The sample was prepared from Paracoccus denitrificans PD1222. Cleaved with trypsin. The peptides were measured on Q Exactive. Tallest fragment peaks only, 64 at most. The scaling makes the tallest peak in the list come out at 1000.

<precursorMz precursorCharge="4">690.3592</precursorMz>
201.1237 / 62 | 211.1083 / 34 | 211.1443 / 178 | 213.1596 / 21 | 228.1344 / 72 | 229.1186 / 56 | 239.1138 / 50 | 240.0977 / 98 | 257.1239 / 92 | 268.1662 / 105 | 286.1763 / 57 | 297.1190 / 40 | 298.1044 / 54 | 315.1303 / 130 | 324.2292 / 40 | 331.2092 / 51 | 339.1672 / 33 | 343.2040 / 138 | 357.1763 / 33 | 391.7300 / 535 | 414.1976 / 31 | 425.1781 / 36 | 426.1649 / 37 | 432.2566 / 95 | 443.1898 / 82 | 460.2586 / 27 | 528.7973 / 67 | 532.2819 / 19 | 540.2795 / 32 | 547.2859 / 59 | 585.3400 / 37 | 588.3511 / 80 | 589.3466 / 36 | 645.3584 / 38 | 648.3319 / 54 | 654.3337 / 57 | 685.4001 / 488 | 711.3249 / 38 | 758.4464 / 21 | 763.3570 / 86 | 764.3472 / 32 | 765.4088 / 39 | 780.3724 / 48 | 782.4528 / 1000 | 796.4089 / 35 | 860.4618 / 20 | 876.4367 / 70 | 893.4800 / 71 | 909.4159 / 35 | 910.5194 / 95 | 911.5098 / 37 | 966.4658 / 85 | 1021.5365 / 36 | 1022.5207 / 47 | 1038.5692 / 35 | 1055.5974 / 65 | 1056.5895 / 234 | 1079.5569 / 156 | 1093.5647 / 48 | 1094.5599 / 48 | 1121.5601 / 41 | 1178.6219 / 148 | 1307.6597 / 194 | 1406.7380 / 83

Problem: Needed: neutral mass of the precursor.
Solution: The expression (m/z − 1.00728) × 4 evaluates to 2757.408 Da.

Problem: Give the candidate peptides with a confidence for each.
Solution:
#1 VSVLWDHELVEVQGEQQPPGVTGVR [99%]

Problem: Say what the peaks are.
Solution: 201.12 VT internal, 211.11 VE-18 internal, 213.16 VL internal, 228.13 VQ internal, 229.12 VE internal, 257.12 QQ internal, 268.17 b3-18, 286.18 b3, 297.12 QGE-18 internal, 315.13 QGE internal, 331.21 y3, 339.17 EVQ-18 internal, 343.20 y7(2+), 357.18 EVQ internal, 391.73 y8(2+), 414.20 EVQG internal, 432.26 y4, 443.19 QGEQ internal, 540.28 b9(2+), 585.34 b5, 588.35 y6, 654.33 b11(2+), 685.40 y7, 782.45 y8, 796.41 b14(2+), 893.48 y9-17, 910.52 y9, 966.47 b8, 1021.54 y10-17, 1038.57 y10, 1079.56 b9, 1178.62 b10, 1307.66 b11, 1406.74 b12